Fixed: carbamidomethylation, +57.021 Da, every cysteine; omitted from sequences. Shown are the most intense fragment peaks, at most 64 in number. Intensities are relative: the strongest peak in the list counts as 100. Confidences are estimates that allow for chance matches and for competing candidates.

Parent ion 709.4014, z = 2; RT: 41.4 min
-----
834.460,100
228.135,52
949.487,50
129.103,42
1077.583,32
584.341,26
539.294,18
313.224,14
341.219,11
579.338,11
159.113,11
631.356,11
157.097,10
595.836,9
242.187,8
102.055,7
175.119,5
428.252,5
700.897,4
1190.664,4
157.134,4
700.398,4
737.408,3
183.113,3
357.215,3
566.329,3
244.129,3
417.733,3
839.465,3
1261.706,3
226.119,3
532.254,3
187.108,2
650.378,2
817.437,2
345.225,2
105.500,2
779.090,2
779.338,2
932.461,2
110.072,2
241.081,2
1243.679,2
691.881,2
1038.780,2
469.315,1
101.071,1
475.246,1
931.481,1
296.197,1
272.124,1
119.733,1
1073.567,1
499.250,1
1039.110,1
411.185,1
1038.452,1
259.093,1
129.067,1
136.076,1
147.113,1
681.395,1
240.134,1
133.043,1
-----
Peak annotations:
110.07: immonium H
129.10: a2+
157.10: b2+
175.12: y1+
228.14: b3+
242.19: int(IK)
244.13: int(KD)
313.22: a4+
341.22: b4+
345.23: y3+
357.22: int(IKD)
417.73: y8++
428.25: int(AIKD)
469.32: b5+
475.25: y9++
539.29: y10++
566.33: b6-H2O+
579.34: y5+
584.34: b6+
595.84: y11++
631.36: y12++
650.38: y6+
681.40: b7+
700.40: precursor-H2O++
700.90: precursor-H2O++ isotope
737.41: y7+
817.44: y8-NH3+
834.46: y8+
839.47: b9+
931.48: y9-H2O+
932.46: y9-NH3+
949.49: y9+
1073.57: b11+
1077.58: y10+
1190.66: y11+
1243.68: b13+
1261.71: y12+
Possible peptides:
1) GVAIKDPSAPHGLR 99%
Elemental formula: C62H104N20O18
Precursor neutral mass: 1416.788 Da

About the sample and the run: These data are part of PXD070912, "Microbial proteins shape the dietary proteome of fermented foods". Conditions of this sample: material: tempeh; extract: SDS lysate, S-Trap tryptic peptides. Digestion of the proteins employed trypsin. Instrument: Orbitrap Exploris 480, HCD.